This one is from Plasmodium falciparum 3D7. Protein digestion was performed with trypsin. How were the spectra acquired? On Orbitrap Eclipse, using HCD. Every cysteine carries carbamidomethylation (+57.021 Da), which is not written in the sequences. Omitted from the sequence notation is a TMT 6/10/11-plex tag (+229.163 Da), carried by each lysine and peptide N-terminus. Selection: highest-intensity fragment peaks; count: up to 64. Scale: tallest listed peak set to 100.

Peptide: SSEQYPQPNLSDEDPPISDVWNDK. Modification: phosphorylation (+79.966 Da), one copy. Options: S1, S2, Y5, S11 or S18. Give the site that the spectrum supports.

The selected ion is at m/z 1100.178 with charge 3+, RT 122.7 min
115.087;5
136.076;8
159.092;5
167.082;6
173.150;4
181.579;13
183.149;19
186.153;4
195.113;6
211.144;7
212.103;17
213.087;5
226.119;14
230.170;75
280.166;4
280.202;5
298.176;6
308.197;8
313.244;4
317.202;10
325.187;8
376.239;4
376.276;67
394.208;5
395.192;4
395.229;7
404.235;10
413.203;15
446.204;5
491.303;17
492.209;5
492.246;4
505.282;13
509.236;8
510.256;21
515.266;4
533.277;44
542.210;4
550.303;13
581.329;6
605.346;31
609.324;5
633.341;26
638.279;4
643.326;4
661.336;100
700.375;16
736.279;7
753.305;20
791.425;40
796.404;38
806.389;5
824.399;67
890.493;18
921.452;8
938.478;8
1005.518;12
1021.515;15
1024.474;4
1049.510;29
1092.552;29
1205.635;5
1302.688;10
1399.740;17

Ion(s) b5 at 824.399, b6 at 921.452 and b7 at 1049.510: match for S11, no match for Y5. Take y10++ at 700.375, y7 at 1092.552 and y10 at 1399.740: this evidence fits S11 and not S18. When tested against b3 at 533.277, b4 at 661.336 and b5 at 824.399, the placement at S11 holds and the placement at S2 does not. S11 carries the modification: SSEQYPQPNLS[+79.9663]DEDPPISDVWNDK.

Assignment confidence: 0.99
Fragment matches:
ion	m/z
y1	376.276
y2	491.303
y3	605.346
y4	791.425
y5	890.493
y6	1005.518
y7	1092.552
y8	1205.635
y9	1302.688
y10	1399.740
y10++	700.375
b1	317.202
b2	404.235
b3	533.277
b4	661.336
b5	824.399
b6	921.452
b7	1049.510
b3-H2O	515.266
b4-H2O	643.326
b5-H2O	806.389
a2	376.239
a3	505.282
a4	633.341
a5	796.404
a7	1021.515
internal PI-CO	183.149
internal PP	195.113
internal PI	211.144
internal PN	212.103
internal DP	213.087
internal PQ	226.119
internal PIS-H2O	280.166
internal PIS	298.176
internal PPI	308.197
internal PNL	325.187
internal PPIS	395.229
internal PISD	413.203
internal PPISD	510.256
internal PPISDV	609.324
Imm-Y	136.076
Imm-W	159.092
cleaved tag	230.170